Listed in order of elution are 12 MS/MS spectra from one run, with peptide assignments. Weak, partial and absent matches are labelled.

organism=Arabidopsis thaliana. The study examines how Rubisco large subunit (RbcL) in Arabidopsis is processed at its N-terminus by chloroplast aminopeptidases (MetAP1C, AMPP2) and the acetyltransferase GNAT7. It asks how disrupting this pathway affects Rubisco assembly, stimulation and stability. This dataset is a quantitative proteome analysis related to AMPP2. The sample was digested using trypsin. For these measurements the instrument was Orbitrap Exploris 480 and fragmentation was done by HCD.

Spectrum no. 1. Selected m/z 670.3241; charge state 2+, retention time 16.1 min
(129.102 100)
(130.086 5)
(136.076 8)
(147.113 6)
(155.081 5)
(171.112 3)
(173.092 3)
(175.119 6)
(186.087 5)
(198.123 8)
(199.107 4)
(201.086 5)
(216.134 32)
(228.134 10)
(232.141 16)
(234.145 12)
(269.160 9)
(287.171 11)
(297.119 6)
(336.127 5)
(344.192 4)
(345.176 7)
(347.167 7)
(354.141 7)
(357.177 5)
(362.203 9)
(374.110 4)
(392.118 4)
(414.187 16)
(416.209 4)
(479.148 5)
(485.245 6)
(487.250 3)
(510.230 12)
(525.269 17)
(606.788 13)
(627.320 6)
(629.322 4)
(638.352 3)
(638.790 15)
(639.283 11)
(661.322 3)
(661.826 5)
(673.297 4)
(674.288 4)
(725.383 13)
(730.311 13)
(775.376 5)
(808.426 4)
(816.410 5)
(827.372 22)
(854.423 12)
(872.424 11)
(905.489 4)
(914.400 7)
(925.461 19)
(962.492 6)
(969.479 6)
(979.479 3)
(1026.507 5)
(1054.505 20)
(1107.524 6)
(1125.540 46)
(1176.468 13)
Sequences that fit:
#1 QGQGPPPM(+15.99)VQER [0.90]
Mods: oxidation on M8 | Cleavage: one end was not made by the enzyme
Peaks accounted for:
- 175.119: y1+
- 186.087: b2+
- 297.119: b3-NH3+
- 354.141: b4-NH3+
- 485.245: y8++
- 661.322: precursor-H2O++
- 661.826: precursor-H2O++ isotope
- 775.376: y6+
- 808.426: y7-CH4SO+
- 854.423: y7-H2O+
- 872.424: y7+
- 905.489: y8-CH4SO+
- 969.479: y8+
- 1026.507: y9+

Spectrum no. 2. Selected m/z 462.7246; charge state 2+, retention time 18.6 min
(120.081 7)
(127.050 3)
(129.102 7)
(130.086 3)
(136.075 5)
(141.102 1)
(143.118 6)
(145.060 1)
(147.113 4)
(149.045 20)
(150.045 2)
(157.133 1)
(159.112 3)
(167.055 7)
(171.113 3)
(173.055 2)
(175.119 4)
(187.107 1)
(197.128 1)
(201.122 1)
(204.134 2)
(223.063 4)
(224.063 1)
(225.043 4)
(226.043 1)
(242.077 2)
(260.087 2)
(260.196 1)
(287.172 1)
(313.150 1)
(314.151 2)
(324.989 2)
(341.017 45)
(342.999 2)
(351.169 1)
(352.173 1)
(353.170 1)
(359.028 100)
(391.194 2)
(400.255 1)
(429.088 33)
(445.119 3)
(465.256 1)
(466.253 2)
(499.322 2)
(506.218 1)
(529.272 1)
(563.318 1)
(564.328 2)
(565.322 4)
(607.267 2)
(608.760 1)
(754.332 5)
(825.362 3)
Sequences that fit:
#1 VAFTDSER [0.90]
Mods: none | Cleavage: one end was not made by the enzyme
Peaks accounted for:
- 120.081: F immonium
- 143.118: a2+
- 171.113: b2+
- 175.119: y1+
- 391.194: y3+
- 506.218: y4+
- 607.267: y5+
- 754.332: y6+

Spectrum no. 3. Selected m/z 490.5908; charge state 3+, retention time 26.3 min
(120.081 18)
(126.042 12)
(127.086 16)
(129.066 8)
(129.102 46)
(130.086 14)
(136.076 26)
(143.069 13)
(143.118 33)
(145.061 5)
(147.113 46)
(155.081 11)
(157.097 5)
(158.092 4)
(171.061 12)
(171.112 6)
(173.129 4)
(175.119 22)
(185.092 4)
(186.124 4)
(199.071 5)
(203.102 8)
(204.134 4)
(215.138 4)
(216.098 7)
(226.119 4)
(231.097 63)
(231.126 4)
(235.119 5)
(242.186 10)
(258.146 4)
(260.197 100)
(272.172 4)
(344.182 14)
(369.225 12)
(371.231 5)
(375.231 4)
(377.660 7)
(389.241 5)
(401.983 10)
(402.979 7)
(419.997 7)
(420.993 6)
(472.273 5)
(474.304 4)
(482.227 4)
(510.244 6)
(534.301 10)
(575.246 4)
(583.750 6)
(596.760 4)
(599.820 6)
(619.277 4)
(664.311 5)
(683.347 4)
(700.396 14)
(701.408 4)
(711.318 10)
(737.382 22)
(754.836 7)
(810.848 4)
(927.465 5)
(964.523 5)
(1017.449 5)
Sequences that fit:
#1 VNAKEPFNAEPPR with an M+1 precursor [0.55]
Peaks accounted for:
- 120.081: F immonium
- 158.092: y1-NH3+
- 175.119: y1+
- 186.124: a2+
- 272.172: y2+
- 369.225: y3+
- 683.347: y6+
- 927.465: y8+

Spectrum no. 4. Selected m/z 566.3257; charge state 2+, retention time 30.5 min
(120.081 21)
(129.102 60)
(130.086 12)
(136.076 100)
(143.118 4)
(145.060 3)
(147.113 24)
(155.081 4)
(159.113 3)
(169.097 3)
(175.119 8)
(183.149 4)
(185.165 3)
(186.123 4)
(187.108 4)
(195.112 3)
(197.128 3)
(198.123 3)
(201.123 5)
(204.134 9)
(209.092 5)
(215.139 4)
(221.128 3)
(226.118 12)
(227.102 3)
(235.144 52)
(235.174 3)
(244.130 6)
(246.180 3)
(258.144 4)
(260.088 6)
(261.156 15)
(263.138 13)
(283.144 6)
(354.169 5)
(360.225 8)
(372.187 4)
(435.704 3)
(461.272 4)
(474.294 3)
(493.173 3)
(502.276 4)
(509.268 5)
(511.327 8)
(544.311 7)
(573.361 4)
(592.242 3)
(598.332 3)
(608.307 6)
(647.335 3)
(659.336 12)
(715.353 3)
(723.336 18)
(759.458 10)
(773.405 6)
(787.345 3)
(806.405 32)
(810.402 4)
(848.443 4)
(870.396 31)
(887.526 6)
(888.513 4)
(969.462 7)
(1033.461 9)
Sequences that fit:
#1 DKQSVVDLVK with an M+1 precursor [0.85]
Mods: none
Peaks accounted for:
- 129.102: y1-H2O+
- 130.086: y1-NH3+
- 147.113: y1+
- 226.118: b2-H2O+
- 227.102: b2-NH3+
- 244.130: b2+
- 246.180: y2+
- 372.187: b3+
- 474.294: y4+
- 573.361: y5+
- 759.458: y7+
- 887.526: y8+

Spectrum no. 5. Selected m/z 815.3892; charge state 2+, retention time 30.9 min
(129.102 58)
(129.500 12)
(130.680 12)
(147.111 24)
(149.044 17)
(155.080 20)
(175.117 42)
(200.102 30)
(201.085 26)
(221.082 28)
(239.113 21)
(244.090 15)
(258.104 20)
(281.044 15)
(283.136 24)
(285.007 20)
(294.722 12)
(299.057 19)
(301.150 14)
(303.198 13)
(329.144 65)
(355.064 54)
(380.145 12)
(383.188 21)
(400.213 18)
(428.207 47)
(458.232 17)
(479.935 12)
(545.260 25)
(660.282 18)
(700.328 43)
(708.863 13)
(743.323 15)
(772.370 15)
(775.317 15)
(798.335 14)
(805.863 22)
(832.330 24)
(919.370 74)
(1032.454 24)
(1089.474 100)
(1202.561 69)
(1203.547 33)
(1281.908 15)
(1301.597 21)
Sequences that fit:
#1 AGAEVIGISGDDSASH(+15.99)K [0.70]
Peaks accounted for:
- 129.102: y1-H2O+
- 147.111: y1+
- 200.102: b3+
- 201.085: internal AE
- 258.104: internal GAE
- 283.136: y2-NH3+
- 301.150: a4+
- 329.144: b4+
- 428.207: b5+
- 458.232: y4+
- 545.260: y5+
- 660.282: y6+
- 775.317: y7+
- 832.330: y8+
- 919.370: y9+
- 1032.454: y10+
- 1089.474: y11+
- 1202.561: y12+

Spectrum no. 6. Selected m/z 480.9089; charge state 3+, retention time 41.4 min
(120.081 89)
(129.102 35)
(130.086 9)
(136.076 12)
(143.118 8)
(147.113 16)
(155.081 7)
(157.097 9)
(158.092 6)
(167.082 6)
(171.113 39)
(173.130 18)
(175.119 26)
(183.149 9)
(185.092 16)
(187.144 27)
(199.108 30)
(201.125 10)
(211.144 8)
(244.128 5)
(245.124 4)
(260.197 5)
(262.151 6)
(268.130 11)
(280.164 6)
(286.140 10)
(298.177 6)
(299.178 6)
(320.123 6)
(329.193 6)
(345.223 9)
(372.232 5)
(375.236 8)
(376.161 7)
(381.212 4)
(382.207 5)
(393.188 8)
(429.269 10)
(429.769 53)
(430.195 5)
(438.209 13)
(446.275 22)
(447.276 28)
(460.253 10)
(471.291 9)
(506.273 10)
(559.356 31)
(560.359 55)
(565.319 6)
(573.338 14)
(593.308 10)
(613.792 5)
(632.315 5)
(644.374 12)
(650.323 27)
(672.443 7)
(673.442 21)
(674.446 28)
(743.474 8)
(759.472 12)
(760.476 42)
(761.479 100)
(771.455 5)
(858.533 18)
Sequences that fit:
#1 TIKDEGFGSLW(+31.99)R [0.75]
Peaks accounted for:
- 120.081: F immonium
- 158.092: y1-NH3+
- 175.119: y1+
- 187.144: a2+
- 245.124: y3-NH3++
- 376.161: y2-NH3+
- 393.188: y2+
- 430.195: internal KDEG
- 506.273: y3+
- 593.308: y4+
- 613.792: y10++
- 632.315: y5-H2O+
- 650.323: y5+

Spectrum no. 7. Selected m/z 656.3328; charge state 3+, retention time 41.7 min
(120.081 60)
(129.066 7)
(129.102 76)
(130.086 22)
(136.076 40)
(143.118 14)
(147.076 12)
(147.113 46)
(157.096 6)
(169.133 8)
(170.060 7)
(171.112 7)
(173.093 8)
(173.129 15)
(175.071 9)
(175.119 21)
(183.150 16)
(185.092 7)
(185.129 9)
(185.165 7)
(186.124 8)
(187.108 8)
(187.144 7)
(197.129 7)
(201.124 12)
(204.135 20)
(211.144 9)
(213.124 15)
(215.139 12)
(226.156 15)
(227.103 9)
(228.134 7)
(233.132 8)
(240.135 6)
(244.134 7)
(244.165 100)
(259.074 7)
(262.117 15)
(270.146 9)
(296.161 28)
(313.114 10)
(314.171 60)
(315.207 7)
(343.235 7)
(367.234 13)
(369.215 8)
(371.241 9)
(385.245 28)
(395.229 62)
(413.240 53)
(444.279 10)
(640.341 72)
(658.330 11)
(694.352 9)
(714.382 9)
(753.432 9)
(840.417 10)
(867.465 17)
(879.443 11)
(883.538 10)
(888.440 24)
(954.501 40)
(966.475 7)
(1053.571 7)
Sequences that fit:
#1 SSLTDRIDISGQNSW(+3.99)VGK [0.35]
Peaks accounted for:
- 129.102: y1-H2O+
- 130.086: y1-NH3+
- 147.076: a2+
- 147.113: y1+
- 175.071: b2+
- 186.124: y2-H2O+
- 187.108: y2-NH3+
- 204.135: y2+
- 270.146: b3-H2O+
- 694.352: y6+
- 840.417: y15++
- 879.443: y8+
- 888.440: b8+
- 966.475: y9+

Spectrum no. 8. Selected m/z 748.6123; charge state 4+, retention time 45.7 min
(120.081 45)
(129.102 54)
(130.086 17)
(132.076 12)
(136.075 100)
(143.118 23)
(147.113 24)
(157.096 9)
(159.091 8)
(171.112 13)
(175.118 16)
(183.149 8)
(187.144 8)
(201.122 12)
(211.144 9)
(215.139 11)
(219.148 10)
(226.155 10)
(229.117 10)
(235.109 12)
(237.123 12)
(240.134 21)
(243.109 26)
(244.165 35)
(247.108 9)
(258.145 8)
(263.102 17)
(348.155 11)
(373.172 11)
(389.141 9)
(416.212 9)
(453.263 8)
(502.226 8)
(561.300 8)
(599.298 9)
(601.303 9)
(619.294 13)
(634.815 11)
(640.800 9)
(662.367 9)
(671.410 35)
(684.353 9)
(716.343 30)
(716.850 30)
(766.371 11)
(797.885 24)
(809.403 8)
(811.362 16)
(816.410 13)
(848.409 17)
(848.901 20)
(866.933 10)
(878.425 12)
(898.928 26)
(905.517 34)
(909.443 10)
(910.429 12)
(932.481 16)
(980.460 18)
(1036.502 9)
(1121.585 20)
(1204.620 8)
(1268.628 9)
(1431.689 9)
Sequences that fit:
#1 GSIDFVGINQYTTYYM(+15.99)SEPHPTTKPK with an M+1 precursor [0.99]
Mods: oxidation on M16
Peaks accounted for:
- 120.081: F immonium
- 129.102: y1-H2O+
- 130.086: y1-NH3+
- 136.075: Y immonium
- 143.118: internal GI-CO
- 147.113: y1+
- 157.096: internal VG
- 171.112: internal GI
- 201.122: internal SI
- 226.155: y2-H2O+
- 229.117: internal ID
- 235.109: internal DF-CO
- 240.134: b3-H2O+
- 243.109: internal NQ
- 244.165: y2+
- 258.145: b3+
- 263.102: internal DF
- 373.172: b4+
- 453.263: y8++
- 502.226: b5-H2O+
- 561.300: y10++
- 601.303: b6-H2O+
- 634.815: y11++
- 671.410: y6+
- 684.353: y12-CH4SO++
- 716.343: y12++
- 716.850: y12++ isotope
- 797.885: y13++
- 816.410: y14-CH4SO++
- 848.409: y14++
- 866.933: y15-CH4SO++
- 898.928: y15++
- 905.517: y8+
- 980.460: y16++
- 1121.585: y10+
- 1268.628: y11+
- 1431.689: y12+

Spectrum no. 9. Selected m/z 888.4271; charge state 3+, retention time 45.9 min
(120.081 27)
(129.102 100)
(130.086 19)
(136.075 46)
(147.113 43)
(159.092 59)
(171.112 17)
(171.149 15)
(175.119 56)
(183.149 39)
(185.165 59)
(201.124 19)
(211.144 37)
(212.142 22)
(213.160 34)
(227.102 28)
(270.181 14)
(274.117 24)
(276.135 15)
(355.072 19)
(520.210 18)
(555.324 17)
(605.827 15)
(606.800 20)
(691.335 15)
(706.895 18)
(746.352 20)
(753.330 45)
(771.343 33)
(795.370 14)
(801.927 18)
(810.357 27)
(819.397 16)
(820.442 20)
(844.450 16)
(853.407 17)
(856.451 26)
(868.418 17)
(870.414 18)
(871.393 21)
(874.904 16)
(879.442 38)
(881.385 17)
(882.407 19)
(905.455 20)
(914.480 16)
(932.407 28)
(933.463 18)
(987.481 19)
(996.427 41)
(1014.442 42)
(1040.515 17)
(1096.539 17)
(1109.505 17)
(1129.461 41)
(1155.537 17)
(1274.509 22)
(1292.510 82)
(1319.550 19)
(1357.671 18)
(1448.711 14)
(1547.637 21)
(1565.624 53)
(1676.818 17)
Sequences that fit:
#1 M(+15.99)KEDPELKPILDEIDAGGPSAM(+31.99)MK [0.20]
#2 M(+15.99)KEDPELKPILDEIDAGGPSAMM(+31.99)K [0.15]
The doubt is over which residue is modified.
Peaks accounted for (first sequence):
- 129.102: y1-H2O+
- 130.086: y1-NH3+
- 147.113: y1+
- 212.142: b2-CH4SO+
- 276.135: b2+
- 520.210: b4+
- 753.330: y7+
- 810.357: y8+
- 881.385: y9+
- 882.407: precursor-H2O+++
- 987.481: b8+
- 996.427: y10+
- 1109.505: y11+
- 1676.818: y16+

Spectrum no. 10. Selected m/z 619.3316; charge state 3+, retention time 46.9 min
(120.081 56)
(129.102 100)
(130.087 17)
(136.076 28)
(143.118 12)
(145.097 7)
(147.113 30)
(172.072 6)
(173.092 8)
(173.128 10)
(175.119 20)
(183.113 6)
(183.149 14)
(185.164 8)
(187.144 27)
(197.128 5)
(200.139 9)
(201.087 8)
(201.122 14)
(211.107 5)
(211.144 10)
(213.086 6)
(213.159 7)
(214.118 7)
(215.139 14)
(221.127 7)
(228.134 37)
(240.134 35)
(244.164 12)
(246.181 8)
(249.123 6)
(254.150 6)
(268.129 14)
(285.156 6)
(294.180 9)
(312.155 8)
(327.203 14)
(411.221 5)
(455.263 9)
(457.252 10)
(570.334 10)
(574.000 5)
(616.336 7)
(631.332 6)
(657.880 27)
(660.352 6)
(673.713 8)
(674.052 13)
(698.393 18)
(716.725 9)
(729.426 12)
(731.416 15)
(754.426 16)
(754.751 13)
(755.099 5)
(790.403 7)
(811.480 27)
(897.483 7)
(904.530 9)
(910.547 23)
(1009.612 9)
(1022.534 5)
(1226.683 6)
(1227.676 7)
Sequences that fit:
#1 FKAEFPIFDKVDVNGK with an M+2 precursor [0.50]
#2 KTGSSLSEKTIMEFVAK [0.15]
Different peptides fit this precursor.
Peaks accounted for (first sequence):
- 120.081: F immonium
- 129.102: y1-H2O+
- 130.087: y1-NH3+
- 147.113: y1+
- 616.336: y11++
- 631.332: y6+

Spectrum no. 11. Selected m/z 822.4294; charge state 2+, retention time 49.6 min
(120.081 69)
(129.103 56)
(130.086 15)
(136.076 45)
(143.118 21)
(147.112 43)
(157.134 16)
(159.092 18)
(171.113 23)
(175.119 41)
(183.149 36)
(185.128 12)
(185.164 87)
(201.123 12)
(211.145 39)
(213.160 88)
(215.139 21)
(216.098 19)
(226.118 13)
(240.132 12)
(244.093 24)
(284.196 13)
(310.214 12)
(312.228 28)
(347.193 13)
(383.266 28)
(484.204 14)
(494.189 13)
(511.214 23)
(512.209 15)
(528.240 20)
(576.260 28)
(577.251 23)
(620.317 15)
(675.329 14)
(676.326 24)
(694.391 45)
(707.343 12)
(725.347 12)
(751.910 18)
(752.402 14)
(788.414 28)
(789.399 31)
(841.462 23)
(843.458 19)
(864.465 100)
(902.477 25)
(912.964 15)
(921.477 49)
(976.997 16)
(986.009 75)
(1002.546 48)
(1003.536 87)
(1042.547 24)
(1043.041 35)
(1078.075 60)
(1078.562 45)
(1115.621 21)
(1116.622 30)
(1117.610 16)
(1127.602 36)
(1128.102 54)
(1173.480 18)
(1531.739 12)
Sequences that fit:
#1 IGNNEITILVN(+0.98)DAEK [0.65]
#2 IGN(+0.98)NEITILVNDAEK [0.10]
#3 IGNN(+0.98)EITILVNDAEK [0.05]
The doubt is over which residue is modified.
Peaks accounted for (first sequence):
- 129.103: y1-H2O+
- 130.086: y1-NH3+
- 143.118: a2+
- 147.112: y1+
- 171.113: b2+
- 347.193: y3+
- 511.214: b5-NH3+
- 528.240: b5+
- 577.251: y5+
- 676.326: y6+
- 725.347: b7-NH3+
- 789.399: y7+
- 902.477: y8+
- 1003.536: y9+
- 1116.622: y10+

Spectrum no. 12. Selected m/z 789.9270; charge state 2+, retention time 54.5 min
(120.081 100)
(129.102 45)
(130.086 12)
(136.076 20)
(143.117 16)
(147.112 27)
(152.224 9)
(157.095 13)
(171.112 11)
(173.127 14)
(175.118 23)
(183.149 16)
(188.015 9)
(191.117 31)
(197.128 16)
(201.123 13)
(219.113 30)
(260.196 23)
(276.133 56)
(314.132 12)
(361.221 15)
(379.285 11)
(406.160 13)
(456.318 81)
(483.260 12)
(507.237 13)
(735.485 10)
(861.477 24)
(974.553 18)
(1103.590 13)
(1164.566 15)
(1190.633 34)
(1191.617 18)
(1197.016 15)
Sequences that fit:
#1 FAGLSEIM(+31.99)EIPVLK [0.85]
Mods: dioxidation on M8 | Protein's organism: Arabidopsis thaliana
Peaks accounted for:
- 120.081: F immonium
- 129.102: y1-H2O+
- 130.086: y1-NH3+
- 143.117: internal GL-CO
- 147.112: y1+
- 171.112: internal GL
- 173.127: internal LS-CO
- 191.117: a2+
- 197.128: internal PV
- 201.123: internal LS
- 219.113: b2+
- 260.196: y2+
- 276.133: b3+
- 406.160: internal EIM(+31.99)
- 456.318: y4+
- 861.477: y7+
- 974.553: y8+
- 1103.590: y9+
- 1190.633: y10+